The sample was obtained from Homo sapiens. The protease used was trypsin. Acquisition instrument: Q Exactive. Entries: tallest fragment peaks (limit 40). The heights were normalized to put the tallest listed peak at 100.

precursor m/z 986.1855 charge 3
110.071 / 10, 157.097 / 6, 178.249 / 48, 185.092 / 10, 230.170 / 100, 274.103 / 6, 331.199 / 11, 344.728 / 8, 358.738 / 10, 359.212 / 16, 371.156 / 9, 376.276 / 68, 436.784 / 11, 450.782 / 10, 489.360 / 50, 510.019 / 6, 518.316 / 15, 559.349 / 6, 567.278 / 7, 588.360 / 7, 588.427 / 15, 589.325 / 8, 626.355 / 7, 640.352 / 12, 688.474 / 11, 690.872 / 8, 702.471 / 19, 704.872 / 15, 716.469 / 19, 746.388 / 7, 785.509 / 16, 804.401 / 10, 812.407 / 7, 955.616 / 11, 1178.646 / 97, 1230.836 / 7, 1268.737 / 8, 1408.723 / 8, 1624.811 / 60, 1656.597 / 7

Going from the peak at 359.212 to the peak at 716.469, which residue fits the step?
For a gap of 357.257, the match is lysine (K) with a TMT 6/10/11-plex tag, with residue mass 357.258.

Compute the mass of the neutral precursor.
From (m/z − 1.00728) × 3 we get 2955.535 Da.

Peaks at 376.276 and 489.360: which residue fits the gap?
A difference of 113.084 is observed; it matches leucine or isoleucine (L/I), residue mass 113.084.

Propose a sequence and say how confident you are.
[+229.1629]-EK[+229.1629]PSYDTETDPSEGLM[+15.9949]NVLK[+229.1629], 99%

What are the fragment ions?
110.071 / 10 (n/a), 157.097 / 6 (int(PS-CO)), 178.249 / 48 (n/a), 185.092 / 10 (int(PS)), 230.170 / 100 (intact tag), 274.103 / 6 (int(SEG)), 331.199 / 11 (n/a), 344.728 / 8 (n/a), 358.738 / 10 (b2^2), 359.212 / 16 (b1), 371.156 / 9 (int(PSEG)), 376.276 / 68 (y1), 436.784 / 11 (n/a), 450.782 / 10 (b4^2), 489.360 / 50 (y2), 510.019 / 6 (n/a), 518.316 / 15 (n/a), 559.349 / 6 (n/a), 567.278 / 7 (n/a), 588.360 / 7 (n/a), 588.427 / 15 (y3), 589.325 / 8 (n/a), 626.355 / 7 (n/a), 640.352 / 12 (b7^2), 688.474 / 11 (a2), 690.872 / 8 (n/a), 702.471 / 19 (y4), 704.872 / 15 (b8^2), 716.469 / 19 (b2), 746.388 / 7 (b9-H2O^2), 785.509 / 16 (y5-CH4SO), 804.401 / 10 (b10-NH3^2), 812.407 / 7 (n/a), 955.616 / 11 (y7-CH4SO), 1178.646 / 97 (b6), 1230.836 / 7 (n/a), 1268.737 / 8 (y10-CH4SO), 1408.723 / 8 (b8), 1624.811 / 60 (b10), 1656.597 / 7 (n/a)

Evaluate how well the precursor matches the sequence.
The mass error is -0.3 ppm, as the calculated m/z is 986.1858.

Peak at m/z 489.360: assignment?
m/z 489.360 is identified as y2, representing the last 2 residues (LK), charge 1+.